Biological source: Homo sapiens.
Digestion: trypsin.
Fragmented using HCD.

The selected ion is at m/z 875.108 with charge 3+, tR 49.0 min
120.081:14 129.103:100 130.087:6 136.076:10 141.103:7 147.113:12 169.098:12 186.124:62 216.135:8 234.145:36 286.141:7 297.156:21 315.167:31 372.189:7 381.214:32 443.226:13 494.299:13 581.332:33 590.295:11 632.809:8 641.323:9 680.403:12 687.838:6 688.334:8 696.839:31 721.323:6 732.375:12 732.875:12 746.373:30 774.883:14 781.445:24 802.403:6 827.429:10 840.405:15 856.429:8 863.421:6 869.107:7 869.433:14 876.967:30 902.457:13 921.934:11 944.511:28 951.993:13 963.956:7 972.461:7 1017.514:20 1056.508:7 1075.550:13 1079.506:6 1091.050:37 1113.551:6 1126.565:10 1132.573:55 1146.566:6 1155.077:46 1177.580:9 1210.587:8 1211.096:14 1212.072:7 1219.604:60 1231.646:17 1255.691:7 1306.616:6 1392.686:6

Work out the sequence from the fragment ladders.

A neutral mass of 2622.302 Da follows from the precursor at m/z 875.108 with charge 3+.

In the y series, reading runs from the C-terminus and begins at water plus a proton (19.018):
y1 147.113: +128.095 = K
y2 234.145: +87.032 = S
y3 381.214: +147.069 = F
y4 494.299: +113.085 = L/I
y5 581.332: +87.033 = S
y6 680.403: +99.071 = V
y7 781.445: +101.042 = T
y8 944.511: +163.066 = Y
y9 1075.550: +131.039 = M
y10 1132.573: +57.023 = G
y11 1231.646: +99.073 = V
Step from the final y ion to the whole peptide (MH+): 1391.66 = an unassigned stretch

b series, N-terminal residue first, counted from a proton (1.007):
b2 186.124: +185.117 = a gap consistent with G + K
b3 315.167: +129.043 = E
b4 372.189: +57.022 = G
b5 443.226: +71.037 = A
b6 590.295: +147.069 = F
b? 1177.580: +587.285 = an unassigned stretch

Across the two ladders, b 1177.580 to the complement of y 1231.646: 215.09 = a gap consistent with N + T, or Q + S

So far the sequence reads (185.117 Da)EGAF(587.285 Da)(215.09 Da)VGMYTVSLFSK, with masses in place of the unread parts. Leu and Ile weigh the same, so both are written L.

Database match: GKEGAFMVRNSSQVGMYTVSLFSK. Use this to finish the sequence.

GK accounts for the 185.117 gap (calc. 185.116).
MVRNS accounts for the 587.285 gap (calc. 587.285).
SQ accounts for the 215.09 gap (calc. 215.091).
The peptide's calculated mass is 2622.293 Da.

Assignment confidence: 0.99
Peaks accounted for: 147.113 (y1); 234.145 (y2); 381.214 (y3); 494.299 (y4); 581.332 (y5); 680.403 (y6); 781.445 (y7); 944.511 (y8); 1075.550 (y9); 1132.573 (y10); 1231.646 (y11); 902.457 (y16 2+); 951.993 (y17 2+); 1017.514 (y18 2+); 1091.050 (y19 2+); 1126.565 (y20 2+); 1155.077 (y21 2+); 1219.604 (y22 2+); 186.124 (b2); 315.167 (b3); 372.189 (b4); 443.226 (b5); 590.295 (b6); 1177.580 (b11); 632.809 (b12 2+); 696.839 (b13 2+); 746.373 (b14 2+); 774.883 (b15 2+); 840.405 (b16 2+); 921.934 (b17 2+); 972.461 (b18 2+); 129.103 (y1-H2O); 130.087 (y1-NH3); 216.135 (y2-H2O); 1146.566 (y21-NH3 2+); 1210.587 (y22-H2O 2+); 169.098 (b2-NH3); 297.156 (b3-H2O); 687.838 (b13-H2O 2+); 963.956 (b18-NH3 2+); 1056.508 (b20-H2O 2+); 869.107 (parent-H2O 3+); 869.433 (parent-NH3 3+); 120.081 (imm F); 136.076 (imm Y); 688.334 (b13-H2O 2+ 13C); 1211.096 (y22-H2O 2+ 13C)